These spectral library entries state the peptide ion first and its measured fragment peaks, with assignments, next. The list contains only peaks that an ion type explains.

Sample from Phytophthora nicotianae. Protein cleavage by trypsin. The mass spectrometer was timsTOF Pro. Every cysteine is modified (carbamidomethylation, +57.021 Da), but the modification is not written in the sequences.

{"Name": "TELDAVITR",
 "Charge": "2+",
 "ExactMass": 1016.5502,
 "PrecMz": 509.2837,
 "peak_list": [[203.11,2,"a2"],[231.10,6,"b2"],[344.19,2,"b3"],[389.26,8,"y3"],[488.32,9,"y4"],[500.28,3,"precursor-H2O 2+"],[530.25,3,"b5"],[559.36,25,"y5"],[657.36,2,"y6-NH3"],[674.39,71,"y6"],[769.46,1,"y7-H2O"],[787.47,100,"y7"],[898.51,3,"y8-H2O"],[916.51,9,"y8"]]}
Probability correct: 0.99

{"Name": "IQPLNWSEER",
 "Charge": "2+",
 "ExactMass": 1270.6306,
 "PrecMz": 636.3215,
 "peak_list": [[242.15,2,"b2"],[520.24,1,"y4"],[706.31,6,"y5"],[803.33,1,"y6-NH3"],[820.36,17,"y6"],[933.44,3,"y7"],[1012.47,1,"y8-H2O"],[1030.50,100,"y8"],[1140.55,5,"y9-H2O"],[1141.52,6,"y9-NH3"],[1158.57,2,"y9"]]}
Probability correct: 0.99

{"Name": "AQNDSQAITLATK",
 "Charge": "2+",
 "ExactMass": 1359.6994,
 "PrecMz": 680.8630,
 "peak_list": [[314.15,9,"b3"],[445.17,21,"internal QNDS"],[516.20,11,"b5"],[533.33,33,"y5"],[627.23,11,"b6-NH3"],[644.26,8,"b6"],[646.42,21,"y6"],[717.45,56,"y7"],[810.36,12,"b8-H2O"],[828.39,29,"b8"],[845.51,13,"y8"],[911.43,7,"b9-H2O"],[932.54,75,"y9"],[1042.50,12,"b10"],[1047.58,15,"y10"],[1161.63,100,"y11"]]}
Probability correct: 0.99

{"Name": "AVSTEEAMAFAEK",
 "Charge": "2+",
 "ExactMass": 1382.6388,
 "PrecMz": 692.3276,
 "peak_list": [[330.13,6,"internal EEA"],[341.18,11,"b4-H2O"],[347.20,8,"y3"],[494.26,21,"y4"],[504.73,5,"y9-NH3 2+"],[565.30,40,"y5"],[598.27,6,"y11-H2O 2+"],[598.77,10,"y11-NH3 2+"],[607.28,17,"y11 2+"],[617.28,7,"b6"],[678.33,6,"y6-H2O"],[688.32,13,"b7"],[696.34,23,"y6"],[767.38,63,"y7"],[872.39,6,"b9-H2O"],[896.42,80,"y8"],[1025.46,48,"y9"],[1126.52,47,"y10"],[1213.55,100,"y11"]]}
Probability correct: 0.99